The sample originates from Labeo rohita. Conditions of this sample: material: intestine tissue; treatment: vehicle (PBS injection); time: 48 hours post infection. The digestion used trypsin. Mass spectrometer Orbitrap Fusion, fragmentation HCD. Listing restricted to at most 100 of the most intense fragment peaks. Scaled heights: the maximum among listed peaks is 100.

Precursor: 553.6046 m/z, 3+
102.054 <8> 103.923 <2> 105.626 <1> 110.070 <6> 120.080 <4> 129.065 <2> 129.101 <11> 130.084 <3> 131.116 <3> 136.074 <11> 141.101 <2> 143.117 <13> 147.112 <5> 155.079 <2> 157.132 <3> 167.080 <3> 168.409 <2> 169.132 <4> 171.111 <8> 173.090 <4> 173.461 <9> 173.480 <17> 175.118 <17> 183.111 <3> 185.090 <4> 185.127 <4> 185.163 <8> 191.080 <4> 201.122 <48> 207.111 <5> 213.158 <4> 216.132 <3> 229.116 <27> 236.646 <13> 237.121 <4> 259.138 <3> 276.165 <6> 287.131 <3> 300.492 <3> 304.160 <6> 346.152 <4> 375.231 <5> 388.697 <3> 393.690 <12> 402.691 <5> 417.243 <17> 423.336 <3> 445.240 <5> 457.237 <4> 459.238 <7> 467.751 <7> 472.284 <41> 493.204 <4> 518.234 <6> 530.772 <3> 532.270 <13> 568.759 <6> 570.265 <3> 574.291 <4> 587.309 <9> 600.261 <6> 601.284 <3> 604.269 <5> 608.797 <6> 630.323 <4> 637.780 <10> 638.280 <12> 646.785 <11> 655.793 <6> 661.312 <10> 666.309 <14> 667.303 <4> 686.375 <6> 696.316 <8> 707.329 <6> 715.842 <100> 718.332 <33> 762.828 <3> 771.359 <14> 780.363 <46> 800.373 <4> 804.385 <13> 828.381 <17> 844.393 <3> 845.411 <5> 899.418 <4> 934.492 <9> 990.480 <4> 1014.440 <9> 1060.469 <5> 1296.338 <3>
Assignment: VEVDRDNLGEDIER, 0.99
Modified residues: none
Molecular formula: C67H111N21O28
Calculated mass: 1657.7907 Da
Bonds covered: 11 of 13
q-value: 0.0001
Stretches of unproven order: R5-N7
Peak identities:
- y12^2, 715.842
- a2, 201.122
- y13^2, 780.363
- y6, 718.332
- b2, 229.116
- y1, 175.118
- b7, 828.381
- y3, 417.243
- y11^2, 666.309
- y13-H2O^2, 771.359
- int(LG-CO), 143.117
- y4, 532.270
- y5, 661.312
- int(LG), 171.111
- immonium E, 102.054
- y10^2, 608.797
- y12-NH3^2, 707.329
- y2, 304.160
- y2-NH3, 287.131
Looks chimeric with: LVNSHSMHETSSVLVDPVTR (4+, m/z 552.78): b2 213.158, y2 276.165, y3 375.231, y4 472.284, y5 587.309, y6 686.375